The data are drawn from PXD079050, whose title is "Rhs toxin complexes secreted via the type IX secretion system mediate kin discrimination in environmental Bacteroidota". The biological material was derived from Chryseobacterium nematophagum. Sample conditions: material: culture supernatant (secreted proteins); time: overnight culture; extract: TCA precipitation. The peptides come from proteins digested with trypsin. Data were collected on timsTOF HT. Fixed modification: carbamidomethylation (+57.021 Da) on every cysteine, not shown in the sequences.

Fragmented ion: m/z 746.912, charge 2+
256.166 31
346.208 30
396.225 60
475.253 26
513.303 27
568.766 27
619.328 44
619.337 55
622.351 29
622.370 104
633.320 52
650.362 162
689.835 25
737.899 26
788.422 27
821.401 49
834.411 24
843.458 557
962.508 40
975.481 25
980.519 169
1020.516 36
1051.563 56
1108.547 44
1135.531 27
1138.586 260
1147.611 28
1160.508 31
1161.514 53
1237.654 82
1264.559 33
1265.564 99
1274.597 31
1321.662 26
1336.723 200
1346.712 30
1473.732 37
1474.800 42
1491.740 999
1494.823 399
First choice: GVVVSAHPLASEAGAK, almost certain, 99%
Monoisotopic mass: 1491.8045 Da; Backbone bonds with an ion: 10 of 15; Protein's organism: Chryseobacterium nematophagum; Residues the ladder does not order: G1-V2, P8-L9, A10-S11, A13-A15
Fragment annotation:
mz,ion
346.21,y(4)
475.25,y(5) +E
633.32,y(7) +AS
843.46,y(9) +PL
980.52,y(10) +H
1051.56,y(11) +A
1138.59,y(12) +S
1237.65,y(13) +V
619.33,y(13)(2+)
1336.72,y(14) +V
256.17,b(3) +GVV
513.30,b(6) +VSA
650.36,b(7) +H
1147.61,b(12)
1346.71,b(15) +AGA
962.51,y(10)-H2O
622.37,a(7)
737.90,precursor-H2O(2+)